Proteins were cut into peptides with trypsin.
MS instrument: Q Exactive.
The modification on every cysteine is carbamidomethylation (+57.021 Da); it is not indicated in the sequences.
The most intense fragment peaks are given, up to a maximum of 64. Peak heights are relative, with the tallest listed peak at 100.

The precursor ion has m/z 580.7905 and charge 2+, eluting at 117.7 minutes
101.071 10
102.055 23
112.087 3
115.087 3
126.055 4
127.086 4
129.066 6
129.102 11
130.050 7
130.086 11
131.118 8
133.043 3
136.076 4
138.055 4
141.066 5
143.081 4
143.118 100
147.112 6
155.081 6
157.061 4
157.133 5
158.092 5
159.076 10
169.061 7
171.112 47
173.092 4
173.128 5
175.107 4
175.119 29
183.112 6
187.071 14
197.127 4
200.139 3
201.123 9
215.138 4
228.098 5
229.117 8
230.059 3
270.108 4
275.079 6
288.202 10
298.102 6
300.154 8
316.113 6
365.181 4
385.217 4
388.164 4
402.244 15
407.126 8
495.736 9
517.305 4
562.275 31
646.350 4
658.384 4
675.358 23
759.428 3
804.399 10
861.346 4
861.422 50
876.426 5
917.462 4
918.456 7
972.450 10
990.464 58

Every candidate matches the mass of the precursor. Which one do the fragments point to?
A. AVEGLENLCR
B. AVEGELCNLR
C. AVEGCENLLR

Pick B, AVEGELCNLR. A count of matched b and y ions gives 8 for A, 11 for B and 8 for C.

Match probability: 0.99
Peak assignments:
* 102.055 = imm E
* 112.087 = imm R-NH3
* 133.043 = imm C(cam)
* 143.118 = a2
* 158.092 = y1-NH3
* 159.076 = int EG-CO
* 169.061 = int EG-H2O
* 171.112 = b2
* 175.119 = y1
* 187.071 = int EG
* 201.123 = int VE-CO
* 229.117 = int VE
* 275.079 = int CN
* 288.202 = y2
* 298.102 = int EGE-H2O
* 300.154 = b3
* 316.113 = int EGE
* 385.217 = y3-NH3
* 388.164 = int LCN
* 402.244 = y3
* 495.736 = y8++
* 562.275 = y4
* 675.358 = y5
* 804.399 = y6
* 861.422 = y7
* 972.450 = y8-H2O
* 990.464 = y8